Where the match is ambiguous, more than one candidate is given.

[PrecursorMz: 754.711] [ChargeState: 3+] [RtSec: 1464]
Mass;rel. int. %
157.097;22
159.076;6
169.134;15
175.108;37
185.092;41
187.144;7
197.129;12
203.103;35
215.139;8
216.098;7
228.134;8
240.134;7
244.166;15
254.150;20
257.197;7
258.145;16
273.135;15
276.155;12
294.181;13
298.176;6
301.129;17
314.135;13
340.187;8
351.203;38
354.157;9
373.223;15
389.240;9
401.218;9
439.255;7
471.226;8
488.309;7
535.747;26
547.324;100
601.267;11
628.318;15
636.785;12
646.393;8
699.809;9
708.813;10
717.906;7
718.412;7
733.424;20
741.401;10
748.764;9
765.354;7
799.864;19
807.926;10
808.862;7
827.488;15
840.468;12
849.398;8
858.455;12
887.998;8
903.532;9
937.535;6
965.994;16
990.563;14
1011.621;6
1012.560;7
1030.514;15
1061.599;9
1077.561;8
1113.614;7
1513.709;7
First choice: TTESQTHREMASGLSVPVGFK (confidence 0.99)
Elemental formula: C96H156N28O33S; Matched intensity: 69%; Backbone bonds with an ion: 15 of 20; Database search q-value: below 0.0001; Source protein: Phospho-2-dehydro-3-deoxyheptonate aldolase (aroF, B6EGC3); Location: 167-187
Assigned peaks: 157.097 internal VG, 159.076 internal AS, 169.134 internal VP-CO, 175.108 a2, 185.092 b2-H2O, 197.129 internal VP, 203.103 b2, 216.098 internal SQ, 240.134 internal SGL-H2O, 254.150 internal PVG, 258.145 internal SGL, 294.181 y2, 314.135 b3-H2O, 351.203 y3, 401.218 internal PVGF, 471.226 b8++, 535.747 b9++, 547.324 y5, 601.267 b10++, 636.785 b11++, 646.393 y6, 699.809 b13-H2O++, 708.813 b13++, 733.424 y7, 765.354 b14++, 799.864 b15-H2O++, 807.926 y15++, 849.398 b16-H2O++, 858.455 y16++, 903.532 y9, 965.994 y18++, 990.563 y10, 1030.514 y19++, 1061.599 y11

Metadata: Taxonomy: Aliivibrio salmonicida LFI1238. Recorded for this sample: strain: LFI1238; medium: minimal medium with 1% beta-chitin as sole carbon source; time: mid-exponential phase. Proteins were subjected to digestion with trypsin. The measurements used Q Exactive as the mass spectrometer and HCD for fragmentation.